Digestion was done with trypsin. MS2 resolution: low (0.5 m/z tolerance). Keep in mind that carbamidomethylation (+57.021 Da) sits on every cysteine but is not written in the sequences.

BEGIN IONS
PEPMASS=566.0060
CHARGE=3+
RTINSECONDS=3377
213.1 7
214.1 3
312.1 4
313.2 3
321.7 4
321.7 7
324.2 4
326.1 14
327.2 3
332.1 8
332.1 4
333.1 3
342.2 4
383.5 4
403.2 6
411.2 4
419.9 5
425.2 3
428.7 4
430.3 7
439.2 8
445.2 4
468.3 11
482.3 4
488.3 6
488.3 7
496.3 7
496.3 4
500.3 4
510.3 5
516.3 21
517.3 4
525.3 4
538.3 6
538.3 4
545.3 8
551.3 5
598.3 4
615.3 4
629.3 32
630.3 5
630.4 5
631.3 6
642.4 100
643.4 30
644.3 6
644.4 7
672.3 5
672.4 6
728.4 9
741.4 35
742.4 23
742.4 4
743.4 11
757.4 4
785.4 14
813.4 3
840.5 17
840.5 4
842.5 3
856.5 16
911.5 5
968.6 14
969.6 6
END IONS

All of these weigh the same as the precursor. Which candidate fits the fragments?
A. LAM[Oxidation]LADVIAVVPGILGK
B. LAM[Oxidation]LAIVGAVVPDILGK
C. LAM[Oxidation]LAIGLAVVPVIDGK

Answer: B

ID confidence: 0.99
Ions assigned:
- b3, 332.1
- b9^2, 428.7
- y4, 430.3
- b4, 445.2
- b5, 516.3
- b5 13C, 517.3
- y5, 545.3
- b6, 629.3
- b6 13C, 630.3
- y6, 642.4
- y6 13C, 643.4
- b7, 728.4
- y7, 741.4
- b8, 785.4
- y8, 840.5
- b9, 856.5
- y9, 911.5
- y10, 968.6
- y10 13C, 969.6